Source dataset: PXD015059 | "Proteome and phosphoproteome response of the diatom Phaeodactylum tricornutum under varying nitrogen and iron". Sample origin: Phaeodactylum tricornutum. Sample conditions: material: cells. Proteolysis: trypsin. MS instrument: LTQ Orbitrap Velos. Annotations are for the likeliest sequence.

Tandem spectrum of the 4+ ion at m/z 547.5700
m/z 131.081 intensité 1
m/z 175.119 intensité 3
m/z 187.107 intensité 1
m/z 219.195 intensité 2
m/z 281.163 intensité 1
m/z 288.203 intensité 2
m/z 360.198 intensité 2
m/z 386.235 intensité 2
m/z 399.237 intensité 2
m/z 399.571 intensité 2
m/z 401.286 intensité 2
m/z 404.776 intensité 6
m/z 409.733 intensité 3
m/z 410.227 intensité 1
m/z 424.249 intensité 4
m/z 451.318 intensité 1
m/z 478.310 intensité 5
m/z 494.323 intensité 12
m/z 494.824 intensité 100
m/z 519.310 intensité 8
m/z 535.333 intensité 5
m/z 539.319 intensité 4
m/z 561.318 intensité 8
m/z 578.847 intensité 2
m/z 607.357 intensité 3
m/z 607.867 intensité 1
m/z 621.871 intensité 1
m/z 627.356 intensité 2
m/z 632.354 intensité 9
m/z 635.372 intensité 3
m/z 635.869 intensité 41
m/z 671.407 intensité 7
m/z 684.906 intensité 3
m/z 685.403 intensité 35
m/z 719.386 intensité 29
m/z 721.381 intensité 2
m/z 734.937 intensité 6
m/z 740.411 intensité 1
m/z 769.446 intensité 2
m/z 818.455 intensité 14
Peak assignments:
| m/z | ion |
|---|---|
| 175.12 | y1 |
| 288.20 | y2 |
| 401.29 | y3 |
| 561.32 | y4 |
| 281.16 | y4^2 |
| 632.35 | y5 |
| 719.39 | y6 |
| 360.20 | y6^2 |
| 818.46 | y7 |
| 409.73 | y7^2 |
| 404.78 | b2^2 |
| 478.31 | b3^2 |
| 535.33 | b4^2 |
| 578.85 | b5^2 |
| 607.36 | b6^2 |
| 635.87 | b7^2 |
| 685.40 | b8^2 |
| 734.94 | b9^2 |
| 627.36 | b7-NH3^2 |
| 769.45 | b10-H2O^2 |
| 187.11 | int(VS) |
First choice: (+304.21)-AK(+304.21)FNSGGVVSAC(+57.02)LIR
Probability: 99%
Mods: an iTRAQ 8-plex tag on the N-terminus, an iTRAQ 8-plex tag on K2 and carbamidomethylation on C12
Elemental formula: C82[13C]14H163N27[15N]2O26S
Precursor mass error: +2.5 ppm
Matched intensity: 53%
Bond coverage: 13 of 14
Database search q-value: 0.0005
Protein: Uncharacterized protein (PHATRDRAFT_50236, B7GDE6)
Protein's organism: Phaeodactylum tricornutum
Observed mass: 2186.251 Da